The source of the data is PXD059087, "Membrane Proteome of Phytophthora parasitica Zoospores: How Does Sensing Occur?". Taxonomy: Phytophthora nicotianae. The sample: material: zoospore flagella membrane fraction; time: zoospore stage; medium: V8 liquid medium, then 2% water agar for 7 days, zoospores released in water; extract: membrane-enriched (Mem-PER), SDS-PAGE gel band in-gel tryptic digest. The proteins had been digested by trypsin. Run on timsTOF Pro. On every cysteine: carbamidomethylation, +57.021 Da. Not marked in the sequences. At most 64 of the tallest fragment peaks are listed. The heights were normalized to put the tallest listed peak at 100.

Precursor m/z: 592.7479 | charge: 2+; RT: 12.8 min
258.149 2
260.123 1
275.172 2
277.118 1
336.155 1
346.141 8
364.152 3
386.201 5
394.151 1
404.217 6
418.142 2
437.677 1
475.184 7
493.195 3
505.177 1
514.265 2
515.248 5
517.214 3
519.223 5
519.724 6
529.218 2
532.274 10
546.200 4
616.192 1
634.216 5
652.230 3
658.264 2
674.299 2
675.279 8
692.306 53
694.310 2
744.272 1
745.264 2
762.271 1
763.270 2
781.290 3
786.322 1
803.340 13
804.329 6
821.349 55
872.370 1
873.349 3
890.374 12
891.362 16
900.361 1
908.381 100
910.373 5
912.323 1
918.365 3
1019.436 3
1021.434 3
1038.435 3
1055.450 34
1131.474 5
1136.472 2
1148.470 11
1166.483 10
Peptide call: (+42.01)-SFSECQEQK (prob. 99%)
Chemical formula: C48H73N13O20S
Theoretical neutral mass: 1183.4816 Da
Bonds covered: 7 of 8
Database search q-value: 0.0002
Annotation: 908.381 -> y7, 821.349 -> y6, 692.306 -> y5, 1055.450 -> y8, 891.362 -> y7-NH3, 803.340 -> y6-H2O, 890.374 -> y7-H2O, 532.274 -> y4, 675.279 -> y5-NH3, 346.141 -> b3-H2O, 475.184 -> b4-H2O, 404.217 -> y3, 519.724 -> y8-H2O 2+ M+1, 804.329 -> y6-NH3, 519.223 -> y8-H2O 2+, 386.201 -> y3-H2O, 515.248 -> y4-NH3, 546.200 -> internal-CQEQ, 364.152 -> b3, 493.195 -> b4, 781.290 -> b6, 763.270 -> b6-H2O, 514.265 -> y4-H2O, 418.142 -> internal-ECQ, 275.172 -> y2, 258.149 -> y2-NH3, 674.299 -> y5-H2O, 505.177 -> internal-SECQ, 336.155 -> a3, 277.118 -> b2